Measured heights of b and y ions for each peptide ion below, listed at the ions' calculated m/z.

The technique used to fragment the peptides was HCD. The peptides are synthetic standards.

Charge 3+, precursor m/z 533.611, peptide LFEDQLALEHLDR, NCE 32
```
175.119(309) [y1]
261.160(304) [b2]
270.648(100) [y4²⁺]
290.146(159) [y2]
391.711(74) [y6²⁺]
403.230(164) [y3]
427.230(159) [y7²⁺]
483.772(157) [y8²⁺]
540.289(524) [y4]
547.801(137) [y9²⁺]
605.315(383) [y10²⁺]
633.288(112) [b5]
669.331(572) [y5]
669.836(554) [y11²⁺]
743.370(381) [y12²⁺]
782.416(683) [y6]
853.453(1000) [y7]
966.537(466) [y8]
1094.595(61) [y9]
1209.622(124) [y10]
```

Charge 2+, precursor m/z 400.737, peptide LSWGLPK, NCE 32
```
147.113(73) [y1]
201.123(96) [b2]
244.166(1000) [y2]
300.679(10) [y5²⁺]
344.195(3) [y6²⁺]
357.250(49) [y3]
414.271(172) [y4]
444.224(25) [b4]
600.350(196) [y5]
687.382(263) [y6]
```

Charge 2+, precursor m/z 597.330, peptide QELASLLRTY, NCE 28
```
182.081(93) [y1]
258.108(669) [b2]
283.129(167) [y2]
333.203(18) [y5²⁺]
371.193(327) [b3]
376.719(21) [y6²⁺]
412.237(30) [y7²⁺]
439.230(413) [y3]
442.230(77) [b4]
456.269(25) [b8²⁺]
468.779(43) [y8²⁺]
506.793(96) [b9²⁺]
529.262(19) [b5]
533.301(4) [y9²⁺]
552.314(638) [y4]
665.398(387) [y5]
752.430(1000) [y6]
823.467(737) [y7]
911.531(22) [b8]
936.551(615) [y8]
1012.579(5) [b9]
1065.594(74) [y9]
```

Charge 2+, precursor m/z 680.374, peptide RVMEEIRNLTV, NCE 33
```
219.134(419) [y2]
457.747(763) [b7²⁺]
514.769(412) [b8²⁺]
516.260(384) [b4]
571.311(234) [b9²⁺]
645.302(854) [b5]
715.446(1000) [y6]
758.387(264) [b6]
1104.572(566) [y9]
1203.640(659) [y10]
```

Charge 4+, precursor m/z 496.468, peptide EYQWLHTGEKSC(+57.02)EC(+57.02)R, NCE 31
```
175.119(92) [y1]
312.615(25) [y4²⁺]
335.150(214) [y2]
356.131(60) [y5²⁺]
376.159(13) [y9³⁺]
420.179(120) [y6²⁺]
421.172(34) [b3]
421.845(780) [y10³⁺]
459.540(385) [y11³⁺]
464.192(157) [y3]
484.700(25) [y7²⁺]
508.235(21) [b8²⁺]
513.211(255) [y8²⁺]
521.566(453) [y12³⁺]
563.734(1000) [y9²⁺]
607.251(53) [b4]
618.607(13) [y14³⁺]
624.223(192) [y4]
632.264(761) [y10²⁺]
688.806(213) [y11²⁺]
711.255(369) [y5]
781.846(75) [y12²⁺]
839.350(54) [y6]
1025.414(57) [y8]
1126.462(57) [y9]
```

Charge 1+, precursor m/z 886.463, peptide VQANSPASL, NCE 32
```
132.102(13) [y1]
219.134(149) [y2]
228.134(611) [b2]
290.171(69) [y3]
299.171(267) [b3]
387.224(1000) [y4]
413.214(84) [b4]
474.256(273) [y5]
500.246(192) [b5]
588.299(15) [y6]
597.299(13) [b6]
659.336(28) [y7]
668.336(37) [b7]
755.368(15) [b8]
787.394(12) [y8]
```

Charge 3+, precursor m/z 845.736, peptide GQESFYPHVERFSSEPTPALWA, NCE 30
```
186.087(359) [b2]
276.134(1000) [y2]
315.130(129) [b3]
389.218(65) [y3]
402.162(60) [b4]
549.230(78) [b5]
557.308(97) [y5]
665.812(13) [b11²⁺]
712.294(101) [b6]
739.347(22) [b12²⁺]
782.863(38) [b13²⁺]
809.346(23) [b7]
826.379(25) [b14²⁺]
884.451(14) [y8]
890.900(290) [b15²⁺]
912.457(22) [y16²⁺]
939.426(68) [b16²⁺]
946.405(58) [b8]
989.950(406) [b17²⁺]
1038.477(91) [b18²⁺]
1045.474(74) [b9]
1073.995(650) [b19²⁺]
1130.537(277) [b20²⁺]
1174.516(34) [b10]
1175.561(17) [y20²⁺]
1223.577(36) [b21²⁺]
1239.590(29) [y21²⁺]
1330.617(28) [b11]
1564.718(17) [b13]
1780.792(114) [b15]
```

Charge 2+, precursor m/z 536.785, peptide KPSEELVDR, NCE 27
```
175.119(275) [y1]
226.155(223) [b2]
290.146(20) [y2]
313.187(12) [b3]
389.214(35) [y3]
424.211(7) [y7²⁺]
442.230(20) [b4]
472.738(746) [y8²⁺]
502.298(78) [y4]
571.272(35) [b5]
631.341(101) [y5]
684.356(28) [b6]
760.384(100) [y6]
783.425(35) [b7]
847.416(481) [y7]
898.452(184) [b8]
944.468(1000) [y8]
```

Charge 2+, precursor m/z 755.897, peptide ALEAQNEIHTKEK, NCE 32
```
147.113(231) [y1]
185.128(1000) [b2]
276.155(261) [y2]
314.171(577) [b3]
385.208(233) [b4]
404.250(247) [y3]
505.298(472) [y4]
513.267(84) [b5]
563.796(77) [y9²⁺]
599.315(745) [y10²⁺]
642.357(686) [y5]
663.836(585) [y11²⁺]
682.844(77) [b12²⁺]
720.378(288) [y12²⁺]
755.441(440) [y6]
884.484(240) [y7]
998.527(842) [y8]
1006.495(190) [b9]
1126.585(308) [y9]
1197.622(627) [y10]
1235.638(68) [b11]
1326.665(315) [y11]
```

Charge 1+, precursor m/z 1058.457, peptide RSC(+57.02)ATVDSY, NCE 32
```
244.140(21) [b2]
576.256(35) [b5]
675.324(45) [b6]
790.351(1000) [b7]
877.383(55) [b8]
```